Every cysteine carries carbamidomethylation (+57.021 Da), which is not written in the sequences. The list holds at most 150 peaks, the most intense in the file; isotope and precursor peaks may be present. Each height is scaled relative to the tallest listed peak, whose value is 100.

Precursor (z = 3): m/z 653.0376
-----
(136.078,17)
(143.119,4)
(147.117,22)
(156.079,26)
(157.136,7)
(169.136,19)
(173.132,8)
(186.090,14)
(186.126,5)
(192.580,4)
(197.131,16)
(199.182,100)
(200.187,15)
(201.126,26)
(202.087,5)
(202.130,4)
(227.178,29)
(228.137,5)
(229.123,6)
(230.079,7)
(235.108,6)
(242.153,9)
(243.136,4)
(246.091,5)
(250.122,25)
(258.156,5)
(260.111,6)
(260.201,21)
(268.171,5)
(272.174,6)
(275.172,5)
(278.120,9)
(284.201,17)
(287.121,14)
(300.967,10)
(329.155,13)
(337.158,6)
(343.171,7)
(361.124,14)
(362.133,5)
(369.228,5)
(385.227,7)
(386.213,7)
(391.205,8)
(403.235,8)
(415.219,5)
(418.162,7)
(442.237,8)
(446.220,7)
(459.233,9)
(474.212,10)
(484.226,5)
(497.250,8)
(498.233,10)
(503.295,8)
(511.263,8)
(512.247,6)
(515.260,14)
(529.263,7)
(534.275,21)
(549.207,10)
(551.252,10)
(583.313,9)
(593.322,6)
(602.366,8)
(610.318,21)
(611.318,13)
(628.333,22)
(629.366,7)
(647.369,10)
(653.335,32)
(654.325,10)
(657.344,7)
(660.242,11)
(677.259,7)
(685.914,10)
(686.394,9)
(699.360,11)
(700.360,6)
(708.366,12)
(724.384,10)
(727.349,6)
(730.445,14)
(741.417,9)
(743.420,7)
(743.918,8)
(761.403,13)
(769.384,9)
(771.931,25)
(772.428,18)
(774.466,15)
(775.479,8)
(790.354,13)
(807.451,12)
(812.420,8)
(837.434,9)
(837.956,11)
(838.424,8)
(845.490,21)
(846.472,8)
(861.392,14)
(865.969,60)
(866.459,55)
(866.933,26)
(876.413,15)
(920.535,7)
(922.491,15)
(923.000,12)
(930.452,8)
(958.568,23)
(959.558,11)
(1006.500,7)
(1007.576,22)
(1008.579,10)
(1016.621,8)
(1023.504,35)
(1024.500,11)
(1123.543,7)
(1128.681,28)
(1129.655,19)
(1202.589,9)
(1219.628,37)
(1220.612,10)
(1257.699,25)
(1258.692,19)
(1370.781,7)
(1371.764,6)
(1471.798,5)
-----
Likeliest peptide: LLGMGDIEGLIDKVNELK (0.99)
PTMs: none
Matched intensity: 33%
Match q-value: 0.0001
Source protein: Signal recognition particle subunit SRP54 (SRP54, P61011)
Residues: 294-311
Organism: Homo sapiens
Stretches of unproven order: G9-L10, N15-E16
Ion assignments: y1 147.12, a2 199.18, a2 M+1 200.19, b2 227.18, y2 260.20, b3 284.20, internal-GMGD 361.12, y4 503.30, y5 602.37, y11++ 629.37, parent-NH3+++ 647.37, y12++ 685.91, y6 730.45, y13++ 743.42, y13++ M+1 743.92, y14++ 771.93, y14++ M+1 772.43, y15++ 837.43, y7 845.49, y16++ 865.97, y17++ 922.49, y17++ M+1 923.00, y8 958.57, y10 1128.68, y11 1257.70, y11 M+1 1258.69, y12 1370.78

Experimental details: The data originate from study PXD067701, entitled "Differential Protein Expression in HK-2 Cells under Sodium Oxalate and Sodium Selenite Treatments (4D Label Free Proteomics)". The sample derives from Homo sapiens. The sample: strain: HK-2; material: cells; treatment: sodium oxalate. Digestion protease: trypsin. Instrument: Q Exactive (fragmentation by HCD).